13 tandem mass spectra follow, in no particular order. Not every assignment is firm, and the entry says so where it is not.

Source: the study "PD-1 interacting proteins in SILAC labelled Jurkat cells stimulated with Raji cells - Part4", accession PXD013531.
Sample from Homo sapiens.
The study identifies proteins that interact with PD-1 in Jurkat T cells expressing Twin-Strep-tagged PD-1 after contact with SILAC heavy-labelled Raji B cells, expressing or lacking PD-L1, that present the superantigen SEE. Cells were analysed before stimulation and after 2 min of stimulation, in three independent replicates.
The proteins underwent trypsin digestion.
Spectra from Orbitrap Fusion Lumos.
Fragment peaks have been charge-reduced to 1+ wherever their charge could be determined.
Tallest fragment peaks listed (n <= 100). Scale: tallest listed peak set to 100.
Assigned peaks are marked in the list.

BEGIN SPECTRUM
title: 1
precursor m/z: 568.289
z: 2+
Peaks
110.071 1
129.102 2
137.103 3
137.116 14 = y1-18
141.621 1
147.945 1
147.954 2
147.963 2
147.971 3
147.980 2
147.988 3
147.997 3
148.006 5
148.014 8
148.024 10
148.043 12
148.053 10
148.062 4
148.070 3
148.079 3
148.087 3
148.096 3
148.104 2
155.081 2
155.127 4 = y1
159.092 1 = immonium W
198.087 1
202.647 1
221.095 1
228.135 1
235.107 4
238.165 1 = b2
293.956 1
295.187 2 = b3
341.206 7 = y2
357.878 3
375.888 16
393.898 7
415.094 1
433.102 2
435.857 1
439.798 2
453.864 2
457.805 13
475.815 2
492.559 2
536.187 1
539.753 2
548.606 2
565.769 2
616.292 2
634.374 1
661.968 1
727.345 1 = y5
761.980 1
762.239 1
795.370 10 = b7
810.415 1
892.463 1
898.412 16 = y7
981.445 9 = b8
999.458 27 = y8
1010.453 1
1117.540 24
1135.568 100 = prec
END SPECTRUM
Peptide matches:
1. K(+8.01)TGNEQEWK(+8.01) (high, 99%)

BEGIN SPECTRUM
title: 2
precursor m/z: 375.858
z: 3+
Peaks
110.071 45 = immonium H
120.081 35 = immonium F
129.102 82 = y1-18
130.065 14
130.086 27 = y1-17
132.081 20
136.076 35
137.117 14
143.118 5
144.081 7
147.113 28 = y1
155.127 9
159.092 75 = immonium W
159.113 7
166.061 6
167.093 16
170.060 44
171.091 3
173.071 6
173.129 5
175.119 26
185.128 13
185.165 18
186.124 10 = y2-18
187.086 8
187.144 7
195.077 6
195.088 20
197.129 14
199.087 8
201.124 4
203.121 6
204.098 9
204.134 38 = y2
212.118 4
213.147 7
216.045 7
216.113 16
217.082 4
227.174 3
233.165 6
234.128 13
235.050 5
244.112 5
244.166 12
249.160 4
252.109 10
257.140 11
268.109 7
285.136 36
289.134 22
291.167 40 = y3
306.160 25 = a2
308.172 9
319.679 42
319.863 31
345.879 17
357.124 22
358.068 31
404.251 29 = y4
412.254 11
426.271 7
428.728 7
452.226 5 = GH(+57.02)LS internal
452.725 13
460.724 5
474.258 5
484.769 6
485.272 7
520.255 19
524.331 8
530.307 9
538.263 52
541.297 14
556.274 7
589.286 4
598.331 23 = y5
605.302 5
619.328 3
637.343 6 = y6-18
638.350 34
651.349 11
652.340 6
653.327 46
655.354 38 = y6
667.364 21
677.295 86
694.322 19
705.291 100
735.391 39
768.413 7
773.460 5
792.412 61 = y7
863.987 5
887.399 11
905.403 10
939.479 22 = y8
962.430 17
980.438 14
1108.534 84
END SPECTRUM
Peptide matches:
1. WFHGH(+57.02)LSGK (medium, 75%)
2. something else (very low, 25%)

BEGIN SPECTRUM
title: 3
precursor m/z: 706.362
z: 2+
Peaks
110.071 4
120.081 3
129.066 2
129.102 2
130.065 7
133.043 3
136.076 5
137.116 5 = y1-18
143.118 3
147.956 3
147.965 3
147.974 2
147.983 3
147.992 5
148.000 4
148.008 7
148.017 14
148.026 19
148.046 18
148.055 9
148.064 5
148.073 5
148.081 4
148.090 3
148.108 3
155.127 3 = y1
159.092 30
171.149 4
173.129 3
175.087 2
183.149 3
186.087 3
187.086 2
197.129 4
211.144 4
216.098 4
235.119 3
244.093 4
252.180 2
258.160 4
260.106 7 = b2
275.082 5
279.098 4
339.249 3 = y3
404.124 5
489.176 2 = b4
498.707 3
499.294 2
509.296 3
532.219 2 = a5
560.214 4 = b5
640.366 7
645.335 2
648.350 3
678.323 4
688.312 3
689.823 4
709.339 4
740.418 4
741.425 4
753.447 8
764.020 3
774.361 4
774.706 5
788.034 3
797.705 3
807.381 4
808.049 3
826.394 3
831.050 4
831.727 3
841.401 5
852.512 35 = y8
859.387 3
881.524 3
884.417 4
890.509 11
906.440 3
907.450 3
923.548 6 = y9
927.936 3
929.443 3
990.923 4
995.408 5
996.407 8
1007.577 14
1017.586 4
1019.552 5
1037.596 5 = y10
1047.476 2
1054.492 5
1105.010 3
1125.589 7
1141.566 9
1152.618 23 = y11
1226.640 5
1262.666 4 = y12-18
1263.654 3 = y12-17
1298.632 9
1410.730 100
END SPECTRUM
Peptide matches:
1. MQDNAPLMTALAK(+8.01) (high, 99%)

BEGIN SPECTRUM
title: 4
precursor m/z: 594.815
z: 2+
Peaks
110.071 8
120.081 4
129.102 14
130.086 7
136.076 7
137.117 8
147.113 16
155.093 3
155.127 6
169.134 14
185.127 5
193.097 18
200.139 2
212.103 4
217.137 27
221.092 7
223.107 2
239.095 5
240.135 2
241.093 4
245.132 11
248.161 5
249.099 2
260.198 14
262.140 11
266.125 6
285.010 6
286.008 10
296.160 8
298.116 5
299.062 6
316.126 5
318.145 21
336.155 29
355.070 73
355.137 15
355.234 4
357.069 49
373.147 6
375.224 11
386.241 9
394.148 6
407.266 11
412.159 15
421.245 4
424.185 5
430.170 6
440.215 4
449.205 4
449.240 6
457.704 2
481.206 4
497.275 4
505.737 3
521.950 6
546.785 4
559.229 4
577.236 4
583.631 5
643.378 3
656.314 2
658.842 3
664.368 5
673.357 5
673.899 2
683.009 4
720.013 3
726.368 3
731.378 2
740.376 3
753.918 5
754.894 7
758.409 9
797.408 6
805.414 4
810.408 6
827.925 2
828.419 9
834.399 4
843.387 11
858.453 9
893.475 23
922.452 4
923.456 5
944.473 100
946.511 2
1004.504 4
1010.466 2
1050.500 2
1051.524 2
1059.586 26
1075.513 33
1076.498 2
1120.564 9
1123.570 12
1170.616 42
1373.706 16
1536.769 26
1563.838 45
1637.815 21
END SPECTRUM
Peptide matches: not identified

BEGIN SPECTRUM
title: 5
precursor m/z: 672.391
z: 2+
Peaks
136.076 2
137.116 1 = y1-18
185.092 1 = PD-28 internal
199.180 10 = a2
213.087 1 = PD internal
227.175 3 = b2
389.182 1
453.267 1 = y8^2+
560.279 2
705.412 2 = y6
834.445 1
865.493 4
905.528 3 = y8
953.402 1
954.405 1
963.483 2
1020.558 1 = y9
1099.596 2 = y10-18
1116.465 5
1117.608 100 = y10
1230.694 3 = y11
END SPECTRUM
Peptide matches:
1. LIPDSIGK(+8.01)DIEK(+8.01) (fairly high, 90%)

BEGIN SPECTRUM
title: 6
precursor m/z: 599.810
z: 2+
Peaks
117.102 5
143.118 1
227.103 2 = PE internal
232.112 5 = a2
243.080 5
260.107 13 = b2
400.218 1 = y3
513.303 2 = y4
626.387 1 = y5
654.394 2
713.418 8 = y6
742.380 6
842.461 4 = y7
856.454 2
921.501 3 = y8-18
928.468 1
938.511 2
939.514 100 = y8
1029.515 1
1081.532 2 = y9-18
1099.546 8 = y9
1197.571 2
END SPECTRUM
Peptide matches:
1. VC(+57.02)PESLLQSR(+10.01) (high, 99%)

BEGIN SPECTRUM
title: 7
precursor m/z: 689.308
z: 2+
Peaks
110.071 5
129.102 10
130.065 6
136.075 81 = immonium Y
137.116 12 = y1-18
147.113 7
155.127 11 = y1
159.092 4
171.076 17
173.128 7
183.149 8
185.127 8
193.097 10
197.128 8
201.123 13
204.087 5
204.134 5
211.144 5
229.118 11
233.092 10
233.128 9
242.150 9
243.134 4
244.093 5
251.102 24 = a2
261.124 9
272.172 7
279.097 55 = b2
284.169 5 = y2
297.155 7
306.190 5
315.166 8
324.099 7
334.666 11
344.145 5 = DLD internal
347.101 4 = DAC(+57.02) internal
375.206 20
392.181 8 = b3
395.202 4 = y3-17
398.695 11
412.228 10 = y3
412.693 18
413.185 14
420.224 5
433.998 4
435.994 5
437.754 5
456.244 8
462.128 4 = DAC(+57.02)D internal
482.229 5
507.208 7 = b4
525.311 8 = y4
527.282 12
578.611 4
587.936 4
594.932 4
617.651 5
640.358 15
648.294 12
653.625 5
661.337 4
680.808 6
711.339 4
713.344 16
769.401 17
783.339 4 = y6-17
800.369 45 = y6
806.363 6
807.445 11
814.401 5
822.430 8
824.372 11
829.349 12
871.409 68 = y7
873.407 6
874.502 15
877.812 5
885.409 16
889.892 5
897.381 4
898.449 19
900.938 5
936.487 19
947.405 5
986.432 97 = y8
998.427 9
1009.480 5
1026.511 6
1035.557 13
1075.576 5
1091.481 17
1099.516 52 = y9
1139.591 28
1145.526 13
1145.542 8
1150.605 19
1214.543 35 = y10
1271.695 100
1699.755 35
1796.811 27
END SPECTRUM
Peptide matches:
1. YDLDAC(+57.02)DIQEK(+8.01) (high, 99%)

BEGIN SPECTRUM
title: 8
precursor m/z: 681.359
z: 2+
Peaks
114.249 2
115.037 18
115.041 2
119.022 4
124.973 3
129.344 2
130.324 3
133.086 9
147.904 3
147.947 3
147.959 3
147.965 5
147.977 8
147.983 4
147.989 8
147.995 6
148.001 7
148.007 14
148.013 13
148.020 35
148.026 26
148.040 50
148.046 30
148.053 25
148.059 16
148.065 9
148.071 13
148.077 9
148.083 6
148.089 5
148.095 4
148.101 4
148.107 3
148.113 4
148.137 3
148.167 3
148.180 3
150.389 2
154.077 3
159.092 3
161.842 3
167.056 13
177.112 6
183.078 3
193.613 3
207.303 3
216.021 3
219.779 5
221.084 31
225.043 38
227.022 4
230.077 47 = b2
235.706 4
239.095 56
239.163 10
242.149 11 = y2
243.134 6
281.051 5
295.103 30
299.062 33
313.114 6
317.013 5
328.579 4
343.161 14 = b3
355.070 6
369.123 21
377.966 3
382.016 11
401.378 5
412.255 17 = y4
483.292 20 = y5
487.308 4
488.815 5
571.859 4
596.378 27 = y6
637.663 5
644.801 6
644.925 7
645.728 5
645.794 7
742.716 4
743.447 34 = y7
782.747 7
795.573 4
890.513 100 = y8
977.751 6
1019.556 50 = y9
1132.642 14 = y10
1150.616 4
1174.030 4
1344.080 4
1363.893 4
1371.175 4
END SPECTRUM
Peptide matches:
1. DNLEFFLAGIGR(+10.01) (high, 99%)

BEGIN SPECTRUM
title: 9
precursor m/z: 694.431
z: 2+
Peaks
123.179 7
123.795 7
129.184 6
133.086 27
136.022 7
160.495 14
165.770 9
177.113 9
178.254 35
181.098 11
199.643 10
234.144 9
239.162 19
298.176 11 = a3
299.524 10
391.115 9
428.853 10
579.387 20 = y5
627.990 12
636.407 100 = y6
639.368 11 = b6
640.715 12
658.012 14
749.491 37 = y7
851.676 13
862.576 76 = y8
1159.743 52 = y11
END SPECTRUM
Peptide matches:
1. IDPTVLLGALPLR(+10.01) (fairly high, 90%)

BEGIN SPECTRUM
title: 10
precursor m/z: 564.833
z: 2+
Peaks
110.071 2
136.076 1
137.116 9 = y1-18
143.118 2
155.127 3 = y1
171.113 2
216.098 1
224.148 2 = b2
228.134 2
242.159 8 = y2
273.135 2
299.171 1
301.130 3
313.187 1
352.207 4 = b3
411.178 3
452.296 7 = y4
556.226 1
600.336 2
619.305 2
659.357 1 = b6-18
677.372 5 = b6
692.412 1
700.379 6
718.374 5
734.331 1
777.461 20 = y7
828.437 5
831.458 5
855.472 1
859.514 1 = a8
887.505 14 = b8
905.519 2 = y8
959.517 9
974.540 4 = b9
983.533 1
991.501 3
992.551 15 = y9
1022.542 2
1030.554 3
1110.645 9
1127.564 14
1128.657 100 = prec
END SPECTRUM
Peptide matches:
1. K(+8.01)SQPDLPISK(+8.01) (high, 99%)

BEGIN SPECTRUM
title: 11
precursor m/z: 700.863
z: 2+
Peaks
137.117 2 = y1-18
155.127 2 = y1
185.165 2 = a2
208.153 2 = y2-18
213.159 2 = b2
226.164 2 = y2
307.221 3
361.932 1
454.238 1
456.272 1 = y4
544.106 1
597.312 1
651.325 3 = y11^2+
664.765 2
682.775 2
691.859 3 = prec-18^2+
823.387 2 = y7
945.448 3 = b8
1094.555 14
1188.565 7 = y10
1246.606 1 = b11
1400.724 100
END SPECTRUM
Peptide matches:
1. VINDK(+8.01)HDDVMAK(+8.01) (high, 99%)

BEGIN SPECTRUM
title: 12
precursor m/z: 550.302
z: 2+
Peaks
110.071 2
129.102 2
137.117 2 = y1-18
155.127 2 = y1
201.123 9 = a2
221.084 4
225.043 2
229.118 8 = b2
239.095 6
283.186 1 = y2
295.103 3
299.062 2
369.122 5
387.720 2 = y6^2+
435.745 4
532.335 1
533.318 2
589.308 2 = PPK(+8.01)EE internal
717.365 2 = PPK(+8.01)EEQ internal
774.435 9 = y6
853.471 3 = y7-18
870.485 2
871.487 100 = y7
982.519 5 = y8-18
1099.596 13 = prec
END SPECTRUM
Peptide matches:
1. VEPPK(+8.01)EEQK(+8.01) (high, 99%)

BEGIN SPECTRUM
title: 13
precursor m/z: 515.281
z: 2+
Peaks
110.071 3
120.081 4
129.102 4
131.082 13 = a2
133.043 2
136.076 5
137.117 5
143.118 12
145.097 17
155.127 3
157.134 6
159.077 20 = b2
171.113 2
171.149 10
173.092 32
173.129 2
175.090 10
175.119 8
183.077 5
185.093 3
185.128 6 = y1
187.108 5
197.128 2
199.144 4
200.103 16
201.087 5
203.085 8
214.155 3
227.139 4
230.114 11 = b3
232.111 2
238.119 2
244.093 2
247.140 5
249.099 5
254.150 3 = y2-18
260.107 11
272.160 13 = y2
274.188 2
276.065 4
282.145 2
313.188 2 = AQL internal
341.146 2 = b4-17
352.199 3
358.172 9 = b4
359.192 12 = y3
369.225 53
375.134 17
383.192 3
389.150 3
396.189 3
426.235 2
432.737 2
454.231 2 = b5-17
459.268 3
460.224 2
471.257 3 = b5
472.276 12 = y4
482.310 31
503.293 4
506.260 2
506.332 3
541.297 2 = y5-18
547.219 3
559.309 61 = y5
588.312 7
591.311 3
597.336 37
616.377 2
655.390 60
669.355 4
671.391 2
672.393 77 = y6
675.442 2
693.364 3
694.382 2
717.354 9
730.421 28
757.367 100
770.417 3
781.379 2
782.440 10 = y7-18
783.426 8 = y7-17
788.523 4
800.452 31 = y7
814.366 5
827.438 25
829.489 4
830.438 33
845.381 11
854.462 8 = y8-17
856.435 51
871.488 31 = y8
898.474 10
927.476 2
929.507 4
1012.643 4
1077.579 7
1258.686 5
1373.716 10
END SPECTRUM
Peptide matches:
1. SAAQLSLSSR(+10.01) (high, 99%)